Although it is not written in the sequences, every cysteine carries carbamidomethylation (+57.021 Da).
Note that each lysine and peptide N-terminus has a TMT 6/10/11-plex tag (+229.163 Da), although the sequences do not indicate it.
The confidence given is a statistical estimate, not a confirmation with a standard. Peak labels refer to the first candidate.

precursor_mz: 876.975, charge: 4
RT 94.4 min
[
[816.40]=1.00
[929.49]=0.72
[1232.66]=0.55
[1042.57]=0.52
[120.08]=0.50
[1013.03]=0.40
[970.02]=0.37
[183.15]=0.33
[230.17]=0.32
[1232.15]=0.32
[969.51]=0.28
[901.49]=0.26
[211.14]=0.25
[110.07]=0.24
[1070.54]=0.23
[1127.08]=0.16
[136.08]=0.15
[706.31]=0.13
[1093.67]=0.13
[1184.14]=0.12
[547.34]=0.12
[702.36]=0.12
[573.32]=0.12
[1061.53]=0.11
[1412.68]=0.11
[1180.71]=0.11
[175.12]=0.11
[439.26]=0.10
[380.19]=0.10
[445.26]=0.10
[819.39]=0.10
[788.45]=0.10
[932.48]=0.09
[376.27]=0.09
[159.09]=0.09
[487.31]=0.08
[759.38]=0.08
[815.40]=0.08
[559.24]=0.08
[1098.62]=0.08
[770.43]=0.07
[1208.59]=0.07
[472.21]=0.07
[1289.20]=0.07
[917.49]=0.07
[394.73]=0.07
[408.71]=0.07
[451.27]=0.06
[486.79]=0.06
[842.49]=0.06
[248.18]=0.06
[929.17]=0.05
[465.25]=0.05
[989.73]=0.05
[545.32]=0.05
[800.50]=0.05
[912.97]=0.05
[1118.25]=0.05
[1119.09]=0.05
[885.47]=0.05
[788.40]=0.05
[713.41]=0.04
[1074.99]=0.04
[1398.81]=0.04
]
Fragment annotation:
110.07  Imm-H
120.08  Imm-F
175.12  y1
183.15  internal-LP-CO
211.14  internal-LP
230.17  intact tag
439.26  internal-PLLD
445.26  b2
472.21  y3
545.32  a3
559.24  y4
573.32  b3
702.36  b4
706.31  y5
759.38  b5
816.40  b6
819.39  y6
885.47  y12^2+
901.49  a7
929.49  b7
932.48  y7
969.51  y14^2+
970.02  y14^2+ iso1
1013.03  y15^2+
1042.57  b8
1070.54  y16^2+
1127.08  y17^2+
1208.59  y9
1232.15  y19^2+
1232.66  y19^2+ iso1
1412.68  y11
Top candidate: SQQEGGILPLLDSPAKGFFELLFSHCR
Certainty: 99%
Could also be: n/a
Calculated monoisotopic mass: 3503.8641 Da | Intensity explained: 76% | Organism: Mus musculus | Observed mass: 3503.871 Da | Order taken from the database: S1-Q2, P9-L10, P14-A15, G17-F18, F19-E20, H25-C26

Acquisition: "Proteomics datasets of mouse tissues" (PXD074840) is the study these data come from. Organism of origin: Mus musculus. For digestion, trypsin was used. The fragmentation method was HCD, and the measurements were made on Orbitrap Exploris 240.